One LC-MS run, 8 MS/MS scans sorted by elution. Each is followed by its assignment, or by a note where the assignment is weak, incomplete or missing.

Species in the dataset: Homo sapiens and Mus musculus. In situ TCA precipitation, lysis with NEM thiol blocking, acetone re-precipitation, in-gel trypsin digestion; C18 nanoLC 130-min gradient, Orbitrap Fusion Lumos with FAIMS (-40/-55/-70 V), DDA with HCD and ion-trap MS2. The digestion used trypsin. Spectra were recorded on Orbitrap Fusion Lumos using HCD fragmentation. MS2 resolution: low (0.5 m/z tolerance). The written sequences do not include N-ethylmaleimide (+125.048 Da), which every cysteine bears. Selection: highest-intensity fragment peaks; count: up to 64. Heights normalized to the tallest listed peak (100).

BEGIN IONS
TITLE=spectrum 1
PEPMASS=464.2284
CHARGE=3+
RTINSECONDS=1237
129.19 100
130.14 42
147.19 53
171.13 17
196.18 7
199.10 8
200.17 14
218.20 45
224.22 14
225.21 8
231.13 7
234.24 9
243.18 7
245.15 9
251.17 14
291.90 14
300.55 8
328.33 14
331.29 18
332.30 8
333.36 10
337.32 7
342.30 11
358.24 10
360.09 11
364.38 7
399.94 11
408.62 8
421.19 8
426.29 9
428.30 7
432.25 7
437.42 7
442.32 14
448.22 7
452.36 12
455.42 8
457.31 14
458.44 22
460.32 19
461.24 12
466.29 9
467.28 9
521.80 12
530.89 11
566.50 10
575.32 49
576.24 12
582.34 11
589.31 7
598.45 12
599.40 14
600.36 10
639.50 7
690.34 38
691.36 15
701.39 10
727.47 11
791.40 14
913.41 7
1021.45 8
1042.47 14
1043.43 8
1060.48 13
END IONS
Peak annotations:
* 147.19 = y1
* 218.20 = y2
* 331.29 = y3
* 460.32 = y4
* 575.32 = y5
* 690.34 = y6
* 791.40 = y7
* 1021.45 = y9
* 639.50 = y11(2+)
* 243.18 = b4(2+)
* 701.39 = b6
* 408.62 = b7(2+)
* 466.29 = b8(2+)
* 1060.48 = b9
* 530.89 = b9(2+)
* 129.19 = y1-H2O
* 200.17 = y2-H2O
* 442.32 = y4-H2O
* 224.22 = b2-H2O
* 467.28 = b4-H2O
* 582.34 = b5-H2O
* 399.94 = b7-H2O(2+)
* 913.41 = b8-H2O
* 1042.47 = b9-H2O
* 521.80 = b9-H2O(2+)
* 342.30 = a3 or b6-H2O(2+)
* 457.31 = a4 or b8-H2O(2+)
* 458.44 = prec-H2O(3+)
* 576.24 = y5 13C
* 691.36 = y6 13C
Top hit: [Acetyl]-AKKDDTDDEIAK
Conf.: fairly confident
Calculated monoisotopic mass: 1389.6624 Da
Precursor mass error: +0.7 ppm
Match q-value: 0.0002
Observed mass: 1389.663 Da

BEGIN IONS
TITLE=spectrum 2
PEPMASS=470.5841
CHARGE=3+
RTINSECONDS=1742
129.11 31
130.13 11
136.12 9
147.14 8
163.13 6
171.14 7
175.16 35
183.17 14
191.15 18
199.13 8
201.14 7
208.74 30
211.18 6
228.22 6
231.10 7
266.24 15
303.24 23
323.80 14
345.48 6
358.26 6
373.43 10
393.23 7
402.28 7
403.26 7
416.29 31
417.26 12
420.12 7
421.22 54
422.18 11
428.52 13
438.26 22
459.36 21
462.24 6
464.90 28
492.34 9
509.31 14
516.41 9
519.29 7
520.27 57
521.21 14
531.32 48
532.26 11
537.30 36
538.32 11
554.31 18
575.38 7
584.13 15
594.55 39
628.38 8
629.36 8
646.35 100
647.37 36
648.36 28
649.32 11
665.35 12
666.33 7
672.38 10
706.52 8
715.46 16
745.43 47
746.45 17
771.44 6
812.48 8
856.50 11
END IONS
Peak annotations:
* 175.16 = y1
* 303.24 = y2
* 416.29 = y3
* 208.74 = y3(2+)
* 531.32 = y4
* 266.24 = y4(2+)
* 646.35 = y5
* 323.80 = y5(2+)
* 745.43 = y6
* 373.43 = y6(2+)
* 438.26 = b4
* 537.30 = b5
* 665.35 = b6
* 554.31 = b10(2+)
* 628.38 = y5-H2O
* 856.50 = y7-NH3
* 420.12 = b4-H2O
* 421.22 = b4-NH3
* 519.29 = b5-H2O
* 520.27 = b5-NH3
* 509.31 = a5
* 464.90 = prec-H2O(3+)
* 417.26 = y3 13C
* 422.18 = b4-NH3 13C
* 521.21 = b5-NH3 13C
* 532.26 = y4 13C
* 538.32 = b5 13C
* 647.37 = y5 13C
* 666.33 = b6 13C
* 746.45 = y6 13C
Top hit: KGTEVQVDDIKR plus a sodium ion in place of a proton (+21.982 Da), site not determined
Conf.: fairly confident
Observed mass: 1408.730 Da

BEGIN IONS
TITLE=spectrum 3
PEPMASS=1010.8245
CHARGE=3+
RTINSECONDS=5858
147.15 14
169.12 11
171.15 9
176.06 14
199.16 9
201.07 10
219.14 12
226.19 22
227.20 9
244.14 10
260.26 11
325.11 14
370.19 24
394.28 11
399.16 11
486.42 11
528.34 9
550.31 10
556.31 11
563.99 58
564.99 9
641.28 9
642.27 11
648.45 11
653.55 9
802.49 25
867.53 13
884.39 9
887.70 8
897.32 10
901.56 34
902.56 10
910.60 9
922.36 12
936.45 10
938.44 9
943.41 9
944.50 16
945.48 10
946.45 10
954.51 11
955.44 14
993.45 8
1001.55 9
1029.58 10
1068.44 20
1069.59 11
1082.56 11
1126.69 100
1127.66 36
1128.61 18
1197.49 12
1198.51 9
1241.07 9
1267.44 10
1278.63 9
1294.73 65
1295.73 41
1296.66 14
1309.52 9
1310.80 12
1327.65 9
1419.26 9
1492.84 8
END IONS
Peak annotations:
* 147.15 = y1
* 260.26 = y2
* 486.42 = y4
* 802.49 = y7
* 901.56 = y8
* 1029.58 = y9
* 1126.69 = y10
* 563.99 = y10(2+)
* 1294.73 = y12
* 528.34 = b5
* 642.27 = b7
* 954.51 = b10
* 1068.44 = b12
* 936.45 = b10-H2O
* 993.45 = b11-H2O
* 1197.49 = b13-H2O
* 199.16 = a2
* 902.56 = y8 13C
* 1069.59 = b12 13C
* 1127.66 = y10 13C
* 1295.73 = y12 13C
Top hit: LLEGDGGPNTGGM[Oxidation]GAYCPAPQVSNDLLLK picked at isotope +2
Conf.: confident
Calculated monoisotopic mass: 3027.4318 Da
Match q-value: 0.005
Observed mass: 3029.452 Da (M+2 peak)

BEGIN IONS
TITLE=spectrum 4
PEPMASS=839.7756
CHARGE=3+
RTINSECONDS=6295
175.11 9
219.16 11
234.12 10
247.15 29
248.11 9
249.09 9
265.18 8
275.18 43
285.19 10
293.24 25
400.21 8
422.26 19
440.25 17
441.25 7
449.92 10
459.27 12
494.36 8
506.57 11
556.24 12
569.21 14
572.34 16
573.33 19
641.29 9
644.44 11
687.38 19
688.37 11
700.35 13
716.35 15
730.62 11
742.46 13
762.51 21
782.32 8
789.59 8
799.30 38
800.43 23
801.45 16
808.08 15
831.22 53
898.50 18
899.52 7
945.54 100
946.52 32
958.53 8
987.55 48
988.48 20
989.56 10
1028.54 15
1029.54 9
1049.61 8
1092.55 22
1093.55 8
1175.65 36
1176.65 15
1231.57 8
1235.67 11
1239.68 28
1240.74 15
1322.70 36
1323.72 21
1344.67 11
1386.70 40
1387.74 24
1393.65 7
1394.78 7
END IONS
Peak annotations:
* 987.55 = y9
* 494.36 = y9(2+)
* 1235.67 = y11
* 1393.65 = y13
* 572.34 = b5
* 700.35 = b6
* 799.30 = b7
* 400.21 = b7(2+)
* 898.50 = b8
* 459.27 = y4-NH3
* 782.32 = b7-NH3
* 800.43 = b7 13C
* 899.52 = b8 13C
* 988.48 = y9 13C
* 1394.78 = y13 13C
Top hit: [Acetyl]-LNSNTQVVLLSATM[Oxidation]PSDVLEVTK
Conf.: tentative
Observed mass: 2516.305 Da

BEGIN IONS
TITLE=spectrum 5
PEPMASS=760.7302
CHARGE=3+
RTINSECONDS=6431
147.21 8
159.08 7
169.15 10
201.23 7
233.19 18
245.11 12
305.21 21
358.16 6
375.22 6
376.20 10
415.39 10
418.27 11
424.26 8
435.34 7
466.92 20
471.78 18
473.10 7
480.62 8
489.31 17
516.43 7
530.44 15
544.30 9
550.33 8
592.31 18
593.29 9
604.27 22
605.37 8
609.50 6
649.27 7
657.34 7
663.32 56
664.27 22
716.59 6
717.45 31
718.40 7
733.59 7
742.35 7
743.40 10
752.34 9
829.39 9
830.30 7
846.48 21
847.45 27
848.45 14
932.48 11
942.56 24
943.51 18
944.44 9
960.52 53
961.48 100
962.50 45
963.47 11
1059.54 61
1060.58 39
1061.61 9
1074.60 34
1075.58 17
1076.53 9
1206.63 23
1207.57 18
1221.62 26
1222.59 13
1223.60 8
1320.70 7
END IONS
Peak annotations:
* 147.21 = y1
* 305.21 = y3
* 418.27 = y4
* 489.31 = y5
* 245.11 = y5(2+)
* 604.27 = y6
* 717.45 = y7
* 846.48 = y8
* 961.48 = y9
* 1074.60 = y10
* 1221.62 = y11
* 1320.70 = y12
* 609.50 = y17(3+)
* 592.31 = b5
* 663.32 = b6
* 847.45 = b8
* 960.52 = b9
* 1059.54 = b10
* 530.44 = b10(2+)
* 1206.63 = b11
* 742.35 = b7-H2O
* 942.56 = b9-H2O
* 169.15 = a2
* 829.39 = b8-H2O or y8-NH3
* 593.29 = b5 13C
* 605.37 = y6 13C
* 664.27 = b6 13C
* 718.40 = y7 13C
* 848.45 = b8 13C
* 962.50 = y9 13C
* 1060.58 = b10 13C
* 1075.58 = y10 13C
* 1207.57 = b11 13C
* 1222.59 = y11 13C
Top hit: [Delta:H(2)C(2)]-VAEEHAPSIVFIDEIDAIGTK
Conf.: leaning
Observed mass: 2279.169 Da

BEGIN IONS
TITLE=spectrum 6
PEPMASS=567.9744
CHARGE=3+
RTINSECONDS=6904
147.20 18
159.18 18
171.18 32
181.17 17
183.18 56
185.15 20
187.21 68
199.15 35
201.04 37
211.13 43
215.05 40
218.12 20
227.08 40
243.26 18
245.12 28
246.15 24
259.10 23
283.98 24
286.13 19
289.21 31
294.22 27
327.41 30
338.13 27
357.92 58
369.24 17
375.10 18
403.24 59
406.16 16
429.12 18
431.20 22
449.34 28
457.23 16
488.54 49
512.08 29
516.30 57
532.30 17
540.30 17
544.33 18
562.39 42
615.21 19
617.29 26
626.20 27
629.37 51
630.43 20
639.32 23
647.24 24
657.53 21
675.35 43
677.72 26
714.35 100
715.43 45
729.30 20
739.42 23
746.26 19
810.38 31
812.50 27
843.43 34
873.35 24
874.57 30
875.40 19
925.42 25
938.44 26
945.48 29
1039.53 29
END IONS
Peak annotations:
* 246.15 = y2
* 375.10 = y3
* 617.29 = y5
* 714.35 = y6
* 357.92 = y6(2+)
* 843.43 = y7
* 215.05 = b2
* 449.34 = b4
* 675.35 = b6
* 746.26 = b7
* 431.20 = b4-H2O
* 544.33 = b5-H2O
* 187.21 = a2
* 715.43 = y6 13C
Top hit: [Acetyl]-ATSFLLALEPELEAR
Conf.: leaning
Observed mass: 1700.901 Da

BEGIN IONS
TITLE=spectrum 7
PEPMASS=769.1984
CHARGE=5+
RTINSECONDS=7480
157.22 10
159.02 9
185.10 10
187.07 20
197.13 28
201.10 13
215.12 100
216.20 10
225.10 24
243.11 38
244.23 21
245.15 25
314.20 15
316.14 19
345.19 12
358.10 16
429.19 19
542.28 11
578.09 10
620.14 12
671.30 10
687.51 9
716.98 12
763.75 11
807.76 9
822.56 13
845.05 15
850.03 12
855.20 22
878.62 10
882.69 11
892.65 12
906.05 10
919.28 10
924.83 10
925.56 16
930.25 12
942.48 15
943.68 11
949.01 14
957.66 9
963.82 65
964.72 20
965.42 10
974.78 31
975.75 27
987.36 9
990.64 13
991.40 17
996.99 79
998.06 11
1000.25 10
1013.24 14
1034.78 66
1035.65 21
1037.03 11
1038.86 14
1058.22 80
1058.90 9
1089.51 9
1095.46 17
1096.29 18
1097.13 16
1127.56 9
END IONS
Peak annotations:
* 345.19 = y3
* 990.64 = y9
* 1127.56 = y10
* 974.78 = y17(2+)
* 1038.86 = y18(2+)
* 963.82 = y25(3+)
* 996.99 = y26(3+)
* 1058.22 = y28(3+)
* 243.11 = b2
* 314.20 = b3
* 429.19 = b4
* 671.30 = b6
* 225.10 = b2-H2O
* 215.12 = a2
Top hit: [Acetyl]-SLADELALVDVLEDKLKGEM[Oxidation]MDLQHGSLFLQTPK
Conf.: doubtful
Other contenders: [Acetyl]-SLADELALVDVLEDKLKGEMM[Oxidation]DLQHGSLFLQTPK - doubtful
The fragments leave the site open.
Observed mass: 3840.956 Da

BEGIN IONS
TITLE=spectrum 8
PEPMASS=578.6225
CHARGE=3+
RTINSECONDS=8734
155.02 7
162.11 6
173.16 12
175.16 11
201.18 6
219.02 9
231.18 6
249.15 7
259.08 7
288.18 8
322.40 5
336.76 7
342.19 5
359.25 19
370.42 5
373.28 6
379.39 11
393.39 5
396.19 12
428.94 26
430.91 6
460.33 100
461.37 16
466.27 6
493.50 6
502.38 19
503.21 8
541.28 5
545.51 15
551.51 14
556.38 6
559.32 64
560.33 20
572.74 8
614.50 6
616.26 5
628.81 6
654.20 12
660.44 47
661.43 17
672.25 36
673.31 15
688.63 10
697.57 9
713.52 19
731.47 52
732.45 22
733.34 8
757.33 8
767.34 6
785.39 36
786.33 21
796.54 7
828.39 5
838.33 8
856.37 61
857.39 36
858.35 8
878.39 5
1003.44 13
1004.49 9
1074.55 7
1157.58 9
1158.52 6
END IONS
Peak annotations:
* 175.16 = y1
* 288.18 = y2
* 359.25 = y3
* 460.33 = y4
* 559.32 = y5
* 660.44 = y6
* 731.47 = y7
* 878.39 = y8
* 672.25 = b5
* 336.76 = b5(2+)
* 785.39 = b6
* 393.39 = b6(2+)
* 856.37 = b7
* 428.94 = b7(2+)
* 1003.44 = b8
* 502.38 = b8(2+)
* 1074.55 = b9
* 688.63 = b12(2+)
* 342.19 = y3-NH3
* 541.28 = y5-H2O
* 430.91 = y8-H2O(2+)
* 466.27 = y9-H2O(2+)
* 259.08 = b2-H2O
* 396.19 = b3-H2O
* 654.20 = b5-H2O
* 767.34 = b6-H2O
* 838.33 = b7-H2O
* 1157.58 = b10-H2O
* 628.81 = b11-H2O(2+)
* 162.11 = a1
* 249.15 = a2
* 757.33 = a6
* 461.37 = y4 13C
* 560.33 = y5 13C
* 661.43 = y6 13C
* 673.31 = b5 13C
* 732.45 = y7 13C
* 786.33 = b6 13C
* 857.39 = b7 13C
* 1004.49 = b8 13C
* 1158.52 = b10-H2O 13C
Top hit: [Acetyl]-FSHEEIAM[Oxidation]ATVTALR
Conf.: tentative
Observed mass: 1732.846 Da